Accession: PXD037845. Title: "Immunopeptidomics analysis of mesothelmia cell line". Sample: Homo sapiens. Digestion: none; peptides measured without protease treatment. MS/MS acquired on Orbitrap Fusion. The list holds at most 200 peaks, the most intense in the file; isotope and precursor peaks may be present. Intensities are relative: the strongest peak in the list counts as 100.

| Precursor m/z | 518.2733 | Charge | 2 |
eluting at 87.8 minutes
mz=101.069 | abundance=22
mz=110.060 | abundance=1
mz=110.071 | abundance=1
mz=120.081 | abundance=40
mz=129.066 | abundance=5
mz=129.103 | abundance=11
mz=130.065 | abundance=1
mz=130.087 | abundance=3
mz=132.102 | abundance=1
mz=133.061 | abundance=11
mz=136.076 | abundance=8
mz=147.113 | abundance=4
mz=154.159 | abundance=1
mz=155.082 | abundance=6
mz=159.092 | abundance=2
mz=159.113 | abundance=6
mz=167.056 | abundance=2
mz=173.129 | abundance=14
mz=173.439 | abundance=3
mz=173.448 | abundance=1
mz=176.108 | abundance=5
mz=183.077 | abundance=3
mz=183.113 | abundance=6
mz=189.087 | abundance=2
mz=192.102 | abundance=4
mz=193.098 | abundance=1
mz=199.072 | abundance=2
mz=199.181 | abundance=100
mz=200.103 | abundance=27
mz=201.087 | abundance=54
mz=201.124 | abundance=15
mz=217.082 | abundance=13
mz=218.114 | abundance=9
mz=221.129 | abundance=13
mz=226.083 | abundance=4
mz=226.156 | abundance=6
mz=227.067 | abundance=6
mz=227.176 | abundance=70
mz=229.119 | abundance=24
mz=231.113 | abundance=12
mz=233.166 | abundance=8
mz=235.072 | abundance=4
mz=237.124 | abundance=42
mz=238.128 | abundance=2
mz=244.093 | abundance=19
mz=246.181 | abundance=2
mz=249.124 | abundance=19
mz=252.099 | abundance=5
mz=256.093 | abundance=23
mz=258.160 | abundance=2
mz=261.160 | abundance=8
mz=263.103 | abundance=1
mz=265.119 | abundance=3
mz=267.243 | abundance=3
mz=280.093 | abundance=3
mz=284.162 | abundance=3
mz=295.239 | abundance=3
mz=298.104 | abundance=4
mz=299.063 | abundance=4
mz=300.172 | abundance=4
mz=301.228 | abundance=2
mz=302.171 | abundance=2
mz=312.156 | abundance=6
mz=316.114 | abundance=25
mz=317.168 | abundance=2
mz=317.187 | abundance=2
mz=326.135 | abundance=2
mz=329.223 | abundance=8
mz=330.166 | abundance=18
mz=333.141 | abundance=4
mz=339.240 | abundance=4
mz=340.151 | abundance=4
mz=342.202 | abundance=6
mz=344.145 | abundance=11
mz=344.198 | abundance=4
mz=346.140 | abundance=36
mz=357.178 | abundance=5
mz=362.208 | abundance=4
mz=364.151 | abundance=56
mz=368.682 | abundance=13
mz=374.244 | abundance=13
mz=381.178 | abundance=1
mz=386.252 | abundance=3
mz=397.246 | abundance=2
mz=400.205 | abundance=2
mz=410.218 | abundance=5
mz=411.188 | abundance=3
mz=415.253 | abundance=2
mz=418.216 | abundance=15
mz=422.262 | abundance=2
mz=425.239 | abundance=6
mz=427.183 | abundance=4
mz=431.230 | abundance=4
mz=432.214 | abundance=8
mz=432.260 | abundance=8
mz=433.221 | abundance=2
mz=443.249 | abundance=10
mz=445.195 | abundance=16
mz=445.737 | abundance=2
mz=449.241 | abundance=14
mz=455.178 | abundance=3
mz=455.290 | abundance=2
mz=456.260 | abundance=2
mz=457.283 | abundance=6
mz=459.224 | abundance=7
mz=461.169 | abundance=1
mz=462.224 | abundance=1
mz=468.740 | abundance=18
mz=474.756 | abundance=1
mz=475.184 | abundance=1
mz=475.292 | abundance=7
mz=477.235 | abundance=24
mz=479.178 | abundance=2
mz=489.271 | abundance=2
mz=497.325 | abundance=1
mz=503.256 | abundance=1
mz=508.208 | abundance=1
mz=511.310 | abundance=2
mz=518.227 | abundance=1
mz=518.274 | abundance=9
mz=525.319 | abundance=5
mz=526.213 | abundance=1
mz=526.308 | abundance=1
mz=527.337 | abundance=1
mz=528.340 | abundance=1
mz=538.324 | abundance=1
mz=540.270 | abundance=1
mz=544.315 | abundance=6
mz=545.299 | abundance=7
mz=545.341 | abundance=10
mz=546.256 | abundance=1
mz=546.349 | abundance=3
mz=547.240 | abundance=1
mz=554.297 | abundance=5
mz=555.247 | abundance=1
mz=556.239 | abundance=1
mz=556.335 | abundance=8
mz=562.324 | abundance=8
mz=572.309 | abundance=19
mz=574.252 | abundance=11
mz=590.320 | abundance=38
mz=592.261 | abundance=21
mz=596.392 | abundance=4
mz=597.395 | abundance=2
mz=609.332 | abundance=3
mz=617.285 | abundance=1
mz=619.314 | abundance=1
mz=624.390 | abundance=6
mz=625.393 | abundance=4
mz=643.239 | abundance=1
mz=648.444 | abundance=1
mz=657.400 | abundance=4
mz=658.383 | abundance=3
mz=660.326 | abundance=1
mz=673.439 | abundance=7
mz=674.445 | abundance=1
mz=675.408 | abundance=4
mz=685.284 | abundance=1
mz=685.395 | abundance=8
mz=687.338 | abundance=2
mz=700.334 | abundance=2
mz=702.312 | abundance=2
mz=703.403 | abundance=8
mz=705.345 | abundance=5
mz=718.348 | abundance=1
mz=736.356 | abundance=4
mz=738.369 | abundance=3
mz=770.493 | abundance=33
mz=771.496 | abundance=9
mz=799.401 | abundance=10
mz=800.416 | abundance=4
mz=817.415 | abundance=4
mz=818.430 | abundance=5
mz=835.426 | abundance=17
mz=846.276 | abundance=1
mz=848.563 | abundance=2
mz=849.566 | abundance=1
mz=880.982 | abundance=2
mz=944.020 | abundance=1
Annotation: y2 +QA (218.114); y3 +D (333.141); b2 +LL (227.176); b3 +F (374.244); b4 +T (475.292); b5 +D (590.320); b6 +L (703.403); b7 +D (818.430); y2-H2O (200.103); y2-NH3 (201.087); y3-NH3 (316.114); b4-H2O (457.283); b5-H2O (572.309); b6-H2O (685.395); b7-H2O (800.416); a2 (199.181); a5 (562.324); a6 (675.408); p^2 (518.274); internal TDL-H2O (312.156); internal TDL (330.166); internal DLD (344.145); internal LFT-H2O (344.198); internal FTD-H2O (346.140); internal LDQ (357.178); internal LFT (362.208); internal FTD (364.151); internal TDLD (445.195); internal LFTD (477.235); imm. F (120.081)
Proposed sequence: LLFTDLDQA
P(correct): 0.99
Could also be: none
Modifications: none
Monoisotopic mass: 1034.5284 Da
Cleavages seen: 6 of 8
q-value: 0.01
From protein: Transcription factor GATA-6 (GATA6, Q92908)
Taxon: Homo sapiens
Order taken from the database: Q8-A9